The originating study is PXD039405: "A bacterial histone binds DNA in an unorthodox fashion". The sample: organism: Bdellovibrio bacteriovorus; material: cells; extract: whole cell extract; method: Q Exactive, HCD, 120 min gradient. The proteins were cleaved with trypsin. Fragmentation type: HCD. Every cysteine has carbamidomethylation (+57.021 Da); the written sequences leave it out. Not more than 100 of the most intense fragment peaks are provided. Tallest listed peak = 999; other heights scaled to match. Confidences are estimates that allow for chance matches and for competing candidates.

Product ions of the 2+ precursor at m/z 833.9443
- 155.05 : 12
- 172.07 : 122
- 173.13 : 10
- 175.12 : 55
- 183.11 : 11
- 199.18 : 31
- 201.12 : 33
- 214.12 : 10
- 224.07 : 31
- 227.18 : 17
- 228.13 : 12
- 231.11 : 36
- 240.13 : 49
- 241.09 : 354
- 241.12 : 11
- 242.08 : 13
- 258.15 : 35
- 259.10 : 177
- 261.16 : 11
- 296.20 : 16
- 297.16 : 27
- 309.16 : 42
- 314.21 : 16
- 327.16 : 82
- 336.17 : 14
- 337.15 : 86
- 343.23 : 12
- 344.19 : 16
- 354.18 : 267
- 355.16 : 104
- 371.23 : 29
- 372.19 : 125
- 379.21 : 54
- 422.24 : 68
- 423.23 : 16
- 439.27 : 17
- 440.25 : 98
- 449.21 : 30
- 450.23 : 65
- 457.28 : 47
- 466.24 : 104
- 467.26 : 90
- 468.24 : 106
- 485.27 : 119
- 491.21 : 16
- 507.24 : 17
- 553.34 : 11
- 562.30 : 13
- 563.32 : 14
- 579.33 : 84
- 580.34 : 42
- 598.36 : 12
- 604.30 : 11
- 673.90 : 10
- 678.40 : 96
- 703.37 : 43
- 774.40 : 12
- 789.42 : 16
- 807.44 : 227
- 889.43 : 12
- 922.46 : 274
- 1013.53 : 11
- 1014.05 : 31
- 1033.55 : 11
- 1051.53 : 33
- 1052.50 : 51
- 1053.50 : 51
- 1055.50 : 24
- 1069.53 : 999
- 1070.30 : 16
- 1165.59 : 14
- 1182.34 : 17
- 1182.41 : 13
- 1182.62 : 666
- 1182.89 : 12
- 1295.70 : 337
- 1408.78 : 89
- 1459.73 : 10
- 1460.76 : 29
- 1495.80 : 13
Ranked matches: {"NGSLLIFDEVISGFR": "99%"}
Elemental formula: C76H119N19O23; Monoisotopic mass: 1665.8726 Da; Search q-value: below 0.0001; Protein match: Glutamate-1-semialdehyde 2,1-aminomutase (hemL, Q6MHT9); Residues: 232-246; Taxon: Bdellovibrio bacteriovorus; Residues the ladder does not order: N1-G2, G13-F14
Ion assignments:
155.05 → b2-NH3
172.07 → b2
173.13 → int SL-CO
175.12 → y1
183.11 → int SL-H2O
199.18 → int LL-CO
201.12 → int SL
227.18 → int LL
231.11 → a3
240.13 → int GSL-H2O
241.09 → b3-H2O
242.08 → b3-NH3
258.15 → int GSL
259.10 → b3
261.16 → int IF
296.20 → int SLL-H2O
314.21 → int SLL
344.19 → a4
354.18 → b4-H2O
355.16 → b4-NH3
371.23 → int GSLL
372.19 → b4
379.21 → y3
449.21 → y4-NH3
457.28 → a5
466.24 → y4
467.26 → b5-H2O
468.24 → b5-NH3
485.27 → b5
491.21 → int FDEV
562.30 → y5-NH3
579.33 → y5
598.36 → b6
678.40 → y6
789.42 → y7-H2O
807.44 → y7
922.46 → y8
1051.53 → y9-H2O
1052.50 → y9-NH3
1053.50 → y9-NH3 isotope
1069.53 → y9
1165.59 → y10-NH3
1182.62 → y10
1295.70 → y11
1408.78 → y12